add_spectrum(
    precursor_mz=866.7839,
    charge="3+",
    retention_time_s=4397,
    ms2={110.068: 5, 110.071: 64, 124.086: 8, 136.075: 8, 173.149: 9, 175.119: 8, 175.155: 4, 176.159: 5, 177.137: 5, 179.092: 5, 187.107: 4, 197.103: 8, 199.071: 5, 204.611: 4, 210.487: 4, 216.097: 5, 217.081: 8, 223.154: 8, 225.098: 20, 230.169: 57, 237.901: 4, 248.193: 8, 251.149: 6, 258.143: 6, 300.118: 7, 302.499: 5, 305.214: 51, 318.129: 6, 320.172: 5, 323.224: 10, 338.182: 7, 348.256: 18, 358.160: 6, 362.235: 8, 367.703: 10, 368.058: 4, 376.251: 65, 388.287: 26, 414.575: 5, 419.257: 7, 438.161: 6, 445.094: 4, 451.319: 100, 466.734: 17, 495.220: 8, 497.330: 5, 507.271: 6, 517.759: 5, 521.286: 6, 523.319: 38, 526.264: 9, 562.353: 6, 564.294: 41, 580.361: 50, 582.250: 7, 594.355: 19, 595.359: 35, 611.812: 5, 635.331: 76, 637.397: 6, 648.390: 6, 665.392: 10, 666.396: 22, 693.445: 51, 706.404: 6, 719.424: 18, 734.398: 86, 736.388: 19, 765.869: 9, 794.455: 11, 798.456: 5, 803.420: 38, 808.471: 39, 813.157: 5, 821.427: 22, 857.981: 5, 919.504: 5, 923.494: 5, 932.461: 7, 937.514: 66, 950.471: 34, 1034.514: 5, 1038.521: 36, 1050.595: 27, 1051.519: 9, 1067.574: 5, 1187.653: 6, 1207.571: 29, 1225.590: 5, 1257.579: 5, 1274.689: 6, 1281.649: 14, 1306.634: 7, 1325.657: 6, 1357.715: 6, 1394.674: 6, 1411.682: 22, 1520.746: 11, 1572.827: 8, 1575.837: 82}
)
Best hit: [TMTpro]-GSDAVSETSSVSHIEDLEK[TMTpro] - 99%
PTMs: a TMTpro tag on the N-terminus and a TMTpro tag on K19
Molecular formula: C97[13C]14H182N24[15N]4O42
Share of listed intensity explained: 57%
Source protein: Pyridoxal-dependent decarboxylase domain-containing protein 1 (Pdxdc1, Q99K01)
Protein positions: 713-731
Species: Mus musculus
Neutral mass: 2597.330 Da
Residues the ladder does not order: S2-D3
Assigned peaks: 451.32 y1, 580.36 y2, 693.45 y3, 808.47 y4, 937.51 y5, 1050.60 y6, 1187.65 y7, 1274.69 y8, 362.24 b1, 564.29 b3, 635.33 b4, 734.40 b5, 821.43 b6, 950.47 b7, 1051.52 b8, 1225.59 b10, 1411.68 b12, 562.35 y2-18, 919.50 y5-18, 803.42 b6-18, 932.46 b7-18, 1207.57 b10-18, 1306.63 b11-18, 765.87 b13-18(2+), 706.40 a5, 187.11 int VS, 197.10 int SH-28, 199.07 int SE-18, 217.08 int SE, 223.15 int HI-28, 225.10 int SH, 251.15 int HI, 258.14 int AVS, 300.12 int SET-18, 318.13 int SET, 320.17 int SHI-18, 338.18 int SHI, 358.16 int IED, 495.22 int HIED, 110.07 imm H, 305.21 intact tag

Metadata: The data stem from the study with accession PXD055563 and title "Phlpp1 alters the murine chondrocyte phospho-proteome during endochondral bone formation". This one is from Mus musculus. Sample details: material: chondrocytes; extract: total protein (unenriched); fraction: 12. Digestion of the proteins employed trypsin. Mass spectrometer: Orbitrap Fusion Lumos.